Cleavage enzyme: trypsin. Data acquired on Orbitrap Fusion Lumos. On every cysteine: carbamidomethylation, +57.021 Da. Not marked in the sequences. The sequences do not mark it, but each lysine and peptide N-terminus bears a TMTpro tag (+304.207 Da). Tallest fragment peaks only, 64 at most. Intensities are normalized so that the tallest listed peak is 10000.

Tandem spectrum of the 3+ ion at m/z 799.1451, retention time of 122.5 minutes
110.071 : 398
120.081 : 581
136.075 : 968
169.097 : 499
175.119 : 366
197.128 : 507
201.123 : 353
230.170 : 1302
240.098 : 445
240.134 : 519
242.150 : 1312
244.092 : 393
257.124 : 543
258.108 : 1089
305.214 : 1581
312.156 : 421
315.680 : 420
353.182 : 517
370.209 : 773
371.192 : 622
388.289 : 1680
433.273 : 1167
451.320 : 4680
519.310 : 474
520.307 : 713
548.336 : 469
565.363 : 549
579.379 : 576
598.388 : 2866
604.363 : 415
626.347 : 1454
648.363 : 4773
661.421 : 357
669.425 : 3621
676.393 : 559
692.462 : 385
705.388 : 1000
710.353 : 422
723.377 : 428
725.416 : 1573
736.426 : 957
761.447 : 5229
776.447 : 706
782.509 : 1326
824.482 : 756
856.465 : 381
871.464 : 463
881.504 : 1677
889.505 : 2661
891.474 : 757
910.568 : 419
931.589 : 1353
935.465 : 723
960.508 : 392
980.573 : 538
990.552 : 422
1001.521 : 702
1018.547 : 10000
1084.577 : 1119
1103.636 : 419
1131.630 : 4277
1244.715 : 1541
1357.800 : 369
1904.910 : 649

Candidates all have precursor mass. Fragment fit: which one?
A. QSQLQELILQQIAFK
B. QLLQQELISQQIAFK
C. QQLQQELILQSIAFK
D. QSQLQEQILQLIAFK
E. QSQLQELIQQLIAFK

Result: A, QSQLQELILQQIAFK. Matched b and y ion counts: 14 for A, 7 for B, 5 for C, 10 for D and 12 for E.

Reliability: 99%
Fragment ions:
120.081 Imm-F
240.098 internal QE-H2O
242.150 internal QL
257.124 internal QQ
258.108 internal QE
305.214 intact tag
353.182 internal LQE-H2O
370.209 internal QLQ
371.192 internal LQE
433.273 b1
451.320 y1
520.307 b2
598.388 y2
648.363 b3
669.425 y3
761.447 b4
782.509 y4
889.505 b5
910.568 y5
990.552 a6
1001.521 b6-NH3
1018.547 b6
1103.636 a7
1131.630 b7
1244.715 b8
1357.800 b9
Probable second peptide in the scan: SYAVVGVPPDVMGIGPAYAIPAALQK, 4+, precursor 798.96. Ions: y2 579.379, b3 626.347, y3 692.462, b4 725.416, b5 824.482, b6 881.504, y6 931.589, b7 980.573